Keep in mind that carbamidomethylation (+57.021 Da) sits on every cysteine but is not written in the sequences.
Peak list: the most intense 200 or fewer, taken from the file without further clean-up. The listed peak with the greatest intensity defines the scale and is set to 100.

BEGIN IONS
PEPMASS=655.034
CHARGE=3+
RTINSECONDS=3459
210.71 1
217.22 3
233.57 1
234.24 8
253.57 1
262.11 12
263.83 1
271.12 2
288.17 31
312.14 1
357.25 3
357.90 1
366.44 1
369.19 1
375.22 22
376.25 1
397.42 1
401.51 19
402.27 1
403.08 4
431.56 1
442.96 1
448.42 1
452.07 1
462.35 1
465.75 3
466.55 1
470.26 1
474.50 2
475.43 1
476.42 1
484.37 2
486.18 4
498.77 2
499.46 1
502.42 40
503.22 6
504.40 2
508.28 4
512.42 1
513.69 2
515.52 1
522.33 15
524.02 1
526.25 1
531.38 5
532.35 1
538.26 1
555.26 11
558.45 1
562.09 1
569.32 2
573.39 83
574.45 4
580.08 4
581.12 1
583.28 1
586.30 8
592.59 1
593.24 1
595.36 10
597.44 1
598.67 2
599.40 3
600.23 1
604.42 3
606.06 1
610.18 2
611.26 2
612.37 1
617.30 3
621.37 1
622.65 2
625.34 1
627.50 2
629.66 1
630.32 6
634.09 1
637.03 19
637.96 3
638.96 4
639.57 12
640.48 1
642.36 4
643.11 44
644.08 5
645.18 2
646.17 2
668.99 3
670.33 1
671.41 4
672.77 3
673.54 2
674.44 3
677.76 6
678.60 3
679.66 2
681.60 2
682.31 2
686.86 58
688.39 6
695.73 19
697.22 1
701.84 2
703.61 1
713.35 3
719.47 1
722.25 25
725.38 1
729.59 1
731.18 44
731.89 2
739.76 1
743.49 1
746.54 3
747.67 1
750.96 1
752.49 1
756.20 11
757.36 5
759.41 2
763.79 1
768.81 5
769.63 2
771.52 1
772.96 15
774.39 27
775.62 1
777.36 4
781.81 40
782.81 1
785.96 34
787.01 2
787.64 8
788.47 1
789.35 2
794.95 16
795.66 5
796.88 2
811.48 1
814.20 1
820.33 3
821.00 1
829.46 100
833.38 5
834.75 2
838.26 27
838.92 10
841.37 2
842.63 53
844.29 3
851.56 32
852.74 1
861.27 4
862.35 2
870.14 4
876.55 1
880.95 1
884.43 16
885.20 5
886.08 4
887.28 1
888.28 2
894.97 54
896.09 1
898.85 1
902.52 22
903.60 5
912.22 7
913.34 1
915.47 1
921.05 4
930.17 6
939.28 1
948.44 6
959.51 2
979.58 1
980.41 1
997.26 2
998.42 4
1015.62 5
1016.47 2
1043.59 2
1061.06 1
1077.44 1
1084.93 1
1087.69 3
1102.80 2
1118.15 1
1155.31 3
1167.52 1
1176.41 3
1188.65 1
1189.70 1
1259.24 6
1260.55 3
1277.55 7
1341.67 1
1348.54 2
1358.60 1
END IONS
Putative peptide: NFIQTGISSIDTLATLIR (prob. 99%)
Mods: none | Calculated mass: 1962.0786 Da | Share of listed intensity explained: 67% | Bond coverage: 15 of 17 | From protein: V-type ATP synthase beta chain (ntpB, A0A1F2PL40) | Measured neutral mass: 1962.080 Da | Residues the ladder does not order: N1-F2, G6-I7
Assignments: 234.24: a2, 262.11: b2, 288.17: y2, 357.25: b3-H2O, 375.22: b3, 376.25: b3 iso1, 484.37: y4-H2O, 502.42: y4, 508.28: y9++, 522.33: b10-H2O++, 531.38: b10++, 573.39: y5, 574.45: y5 iso1, 586.30: b5-H2O, 595.36: y11++, 604.42: b5, 639.57: b12++, 643.11: y12-H2O++, 686.86: b13-H2O++, 695.73: b13++, 731.18: y14++, 772.96: b15-H2O++, 774.39: b7, 781.81: b15++, 785.96: y15-H2O++, 787.64: y7, 788.47: y7 iso1, 794.95: y15++, 829.46: b16-H2O++, 838.26: b16++, 842.63: y16-H2O++, 851.56: y16++, 894.97: b17++, 902.52: y8, 903.60: y8 iso1, 948.44: b9, 1015.62: y9, 1016.47: y9 iso1, 1102.80: y10, 1277.55: b12

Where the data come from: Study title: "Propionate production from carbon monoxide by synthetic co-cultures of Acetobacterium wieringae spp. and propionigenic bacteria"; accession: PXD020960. The study covers Acetobacterium wieringae and Anaerotignum neopropionicum DSM 3847. Sample conditions: strain: Acetobacterium wieringae strain JM + Anaerotignum neopropionicum DSM 3847; material: cell pellet; treatment: carbon monoxide with 20 mM acetate; medium: basal medium with 1 mM formate, 0.1 g/L yeast extract, 20 mM acetate, CO/N2/CO2 (50:30:20) headspace; time: day 4; extract: SDS lysate, in-gel trypsin digest; fraction: gel slice 2. The protease here was trypsin. The peptide ions were fragmented by CID; the mass spectrometer was LTQ Orbitrap. Fragment tolerance: 0.5 m/z.